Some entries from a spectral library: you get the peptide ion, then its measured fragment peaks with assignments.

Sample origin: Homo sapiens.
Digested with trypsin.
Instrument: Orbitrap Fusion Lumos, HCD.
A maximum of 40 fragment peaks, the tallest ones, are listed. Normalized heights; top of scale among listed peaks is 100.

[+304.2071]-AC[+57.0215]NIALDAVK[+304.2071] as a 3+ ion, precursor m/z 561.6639
    110.071=3
    120.081=6
    136.076=6
    157.134=7 int IA-CO
    178.408=68
    185.128=4 int IA
    201.123=4 int LD-CO
    229.118=9 int LD
    230.170=7
    268.645=6
    280.163=6
    300.155=13 int ALD
    305.215=8 whole tag
    323.225=4
    325.667=8
    343.143=3
    359.698=18
    368.211=27
    376.252=22 b1
    382.209=30
    388.289=4
    393.279=4
    417.727=13
    445.273=6
    451.321=92 y1
    467.733=4
    536.283=18 b2
    550.389=40 y2
    590.347=5
    621.427=20 y3
    622.332=4 a3
    650.326=100 b3
    735.415=7 a4
    736.454=25 y4
    763.411=26 b4
    828.408=3
    834.448=31 b5
    849.538=10 y5
    920.575=5 y6
    1062.558=3 b7
Chance of being right: 99%